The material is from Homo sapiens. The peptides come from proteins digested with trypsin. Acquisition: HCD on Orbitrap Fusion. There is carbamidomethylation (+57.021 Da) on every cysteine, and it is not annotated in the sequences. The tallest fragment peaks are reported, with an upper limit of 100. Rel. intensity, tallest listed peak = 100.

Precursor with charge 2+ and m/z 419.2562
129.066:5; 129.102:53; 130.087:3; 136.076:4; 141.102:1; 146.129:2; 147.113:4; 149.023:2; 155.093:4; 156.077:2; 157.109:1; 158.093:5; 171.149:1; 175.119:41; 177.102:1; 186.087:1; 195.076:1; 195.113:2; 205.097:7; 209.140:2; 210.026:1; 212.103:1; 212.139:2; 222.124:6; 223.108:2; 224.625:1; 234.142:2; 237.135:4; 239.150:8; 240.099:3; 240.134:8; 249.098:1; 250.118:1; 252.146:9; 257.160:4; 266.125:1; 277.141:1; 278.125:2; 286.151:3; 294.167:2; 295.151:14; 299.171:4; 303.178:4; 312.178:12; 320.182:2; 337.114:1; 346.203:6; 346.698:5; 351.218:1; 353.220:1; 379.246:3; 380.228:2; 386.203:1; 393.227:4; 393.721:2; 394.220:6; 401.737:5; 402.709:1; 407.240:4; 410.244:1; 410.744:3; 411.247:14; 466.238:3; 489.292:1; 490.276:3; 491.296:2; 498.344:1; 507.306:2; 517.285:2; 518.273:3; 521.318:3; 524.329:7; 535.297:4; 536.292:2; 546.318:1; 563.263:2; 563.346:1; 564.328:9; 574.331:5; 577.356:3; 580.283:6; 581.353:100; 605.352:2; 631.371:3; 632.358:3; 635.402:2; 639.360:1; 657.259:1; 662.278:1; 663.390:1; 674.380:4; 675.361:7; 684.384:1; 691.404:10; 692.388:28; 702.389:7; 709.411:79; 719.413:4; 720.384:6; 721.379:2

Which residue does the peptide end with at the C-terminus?
The residue is arginine (R).

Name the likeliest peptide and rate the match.
KQGLVHR, probability 0.99

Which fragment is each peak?
y5	581.353
y6	709.411
y1	175.119
y6-NH3	692.388
y2-NH3	295.151
y3	411.247
y2	312.178
y5-NH3	564.328
b2-H2O	239.150
b2-NH3	240.134
y4	524.329
y3-NH3	394.220
y6-NH3^2	346.698
y1-NH3	158.093
int GLVH	407.240
int VH	237.135
b2	257.160
int QGL	299.171
parent-NH3^2	410.744
int VH-CO	209.140
y2-H2O	294.167
a6	635.402
y4-NH3	507.306
y1-H2O	157.109
b6	663.390
int QG	186.087

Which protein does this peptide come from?
Zinc finger CCHC domain-containing protein 17 (ZCCHC17, Q9NP64), residues 40 to 46.

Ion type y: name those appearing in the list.
y1, y2, y3, y4, y5 and y6.

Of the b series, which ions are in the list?
b2 and b6.

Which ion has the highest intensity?
The ion y5 gives the peak at m/z 581.353; it corresponds to the last 5 residues (GLVHR), charge 1+.